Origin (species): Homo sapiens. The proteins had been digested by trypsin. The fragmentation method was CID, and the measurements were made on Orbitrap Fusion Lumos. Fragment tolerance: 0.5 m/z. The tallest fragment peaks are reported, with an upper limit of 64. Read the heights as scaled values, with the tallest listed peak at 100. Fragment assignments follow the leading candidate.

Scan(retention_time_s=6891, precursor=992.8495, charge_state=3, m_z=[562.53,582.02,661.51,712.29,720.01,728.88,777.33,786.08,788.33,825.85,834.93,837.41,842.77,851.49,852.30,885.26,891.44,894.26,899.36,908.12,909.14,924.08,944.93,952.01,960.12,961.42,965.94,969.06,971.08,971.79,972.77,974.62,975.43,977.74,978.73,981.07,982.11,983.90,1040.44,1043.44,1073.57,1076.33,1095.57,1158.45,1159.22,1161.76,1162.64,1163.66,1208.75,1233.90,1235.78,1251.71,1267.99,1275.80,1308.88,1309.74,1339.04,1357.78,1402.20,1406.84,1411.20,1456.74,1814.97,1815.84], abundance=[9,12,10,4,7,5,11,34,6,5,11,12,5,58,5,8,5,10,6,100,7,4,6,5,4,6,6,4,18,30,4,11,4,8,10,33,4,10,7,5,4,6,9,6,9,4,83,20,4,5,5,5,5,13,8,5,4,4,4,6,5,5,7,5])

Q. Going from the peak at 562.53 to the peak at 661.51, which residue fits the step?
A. Taking the difference yields 98.98, in agreement with valine (V), residue mass 99.07.

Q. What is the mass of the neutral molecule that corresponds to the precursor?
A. (m/z − 1.00728) × 3 = 2975.527 Da.

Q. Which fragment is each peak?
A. 562.53: y3 +SVK[TMT6plex]; 661.51: y4 +V; 978.73: y7 +STE; 1162.64: y9 +PS; 582.02: y9++; 1275.80: y10 +L; 1406.84: y11 +M; 1357.78: b9; 1456.74: b10 +V; 728.88: b10++; 786.08: b11++ +N; 851.49: b12++ +M; 1814.97: b13 +L; 908.12: b13++; 1251.71: b20++; 777.33: b11-H2O++ or b11-NH3++; 1163.66: y9 isotope; 1815.84: b13 isotope

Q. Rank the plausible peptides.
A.
  [TMT6plex]-RETYTFENSVNMLPSSTEVSVK[TMT6plex], secure

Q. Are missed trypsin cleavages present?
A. Total missed: 1 (after R1).